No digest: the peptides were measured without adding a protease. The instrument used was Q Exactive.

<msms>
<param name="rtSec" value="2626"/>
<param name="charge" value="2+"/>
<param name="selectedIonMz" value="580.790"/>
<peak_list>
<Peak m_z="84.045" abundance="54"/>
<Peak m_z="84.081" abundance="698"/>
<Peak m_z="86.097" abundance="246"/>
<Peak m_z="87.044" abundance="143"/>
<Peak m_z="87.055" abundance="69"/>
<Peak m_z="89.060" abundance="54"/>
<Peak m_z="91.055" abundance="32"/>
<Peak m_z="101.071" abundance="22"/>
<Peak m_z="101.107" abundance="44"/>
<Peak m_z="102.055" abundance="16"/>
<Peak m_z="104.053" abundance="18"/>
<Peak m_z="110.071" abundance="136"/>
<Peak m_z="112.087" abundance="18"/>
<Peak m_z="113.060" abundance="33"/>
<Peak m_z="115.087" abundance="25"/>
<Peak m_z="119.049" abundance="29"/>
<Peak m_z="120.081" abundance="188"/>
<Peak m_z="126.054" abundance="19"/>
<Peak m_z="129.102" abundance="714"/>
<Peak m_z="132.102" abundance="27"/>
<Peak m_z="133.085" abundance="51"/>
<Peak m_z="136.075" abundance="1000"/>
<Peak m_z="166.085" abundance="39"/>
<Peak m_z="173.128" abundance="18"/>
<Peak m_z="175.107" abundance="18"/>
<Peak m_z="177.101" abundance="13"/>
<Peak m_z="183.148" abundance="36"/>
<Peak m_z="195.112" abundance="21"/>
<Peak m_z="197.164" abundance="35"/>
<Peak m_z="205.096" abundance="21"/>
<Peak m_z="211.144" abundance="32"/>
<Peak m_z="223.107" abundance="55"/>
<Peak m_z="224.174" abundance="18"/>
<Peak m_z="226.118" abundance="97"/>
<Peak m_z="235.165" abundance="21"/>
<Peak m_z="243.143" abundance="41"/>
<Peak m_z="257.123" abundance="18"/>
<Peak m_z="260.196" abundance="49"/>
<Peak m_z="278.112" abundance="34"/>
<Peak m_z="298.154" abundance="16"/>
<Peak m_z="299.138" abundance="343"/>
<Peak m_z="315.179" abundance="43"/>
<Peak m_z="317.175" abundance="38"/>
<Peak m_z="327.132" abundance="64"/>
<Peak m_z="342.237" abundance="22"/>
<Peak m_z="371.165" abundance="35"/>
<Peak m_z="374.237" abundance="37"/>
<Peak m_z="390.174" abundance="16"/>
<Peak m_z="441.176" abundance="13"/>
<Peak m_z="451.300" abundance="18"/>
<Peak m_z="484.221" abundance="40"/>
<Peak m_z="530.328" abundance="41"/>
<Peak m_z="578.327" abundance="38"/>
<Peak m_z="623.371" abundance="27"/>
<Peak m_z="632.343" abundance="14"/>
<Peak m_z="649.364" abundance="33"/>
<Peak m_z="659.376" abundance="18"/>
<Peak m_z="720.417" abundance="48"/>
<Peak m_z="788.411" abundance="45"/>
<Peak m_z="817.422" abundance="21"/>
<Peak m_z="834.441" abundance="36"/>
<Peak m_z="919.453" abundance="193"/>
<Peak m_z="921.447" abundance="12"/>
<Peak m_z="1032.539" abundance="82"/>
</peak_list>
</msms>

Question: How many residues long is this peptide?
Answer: 10 residues in total.

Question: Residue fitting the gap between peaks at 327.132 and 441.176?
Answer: The spacing comes out at 114.044. That corresponds to asparagine (N), residue mass 114.043.

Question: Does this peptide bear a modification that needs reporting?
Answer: Negative.

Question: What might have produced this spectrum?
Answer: YYNAAGFNKL
Confidence in the match: very strong
Alternatives: nothing close

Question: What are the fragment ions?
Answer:
imm K-NH3 84.081
imm L/I 86.097
imm N 87.055
imm K 101.107
imm F 120.081
y1 132.102
imm Y 136.075
internal-NAA 257.123
y2 260.196
a2 299.138
b2 327.132
y3 374.237
internal-AGFN 390.174
b3 441.176
y5 578.327
y6-NH3 632.343
y6 649.364
y8-NH3 817.422
y8 834.441

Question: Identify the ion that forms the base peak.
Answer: The ion at m/z 136.075 is imm Y, corresponding to the immonium ion of tyrosine.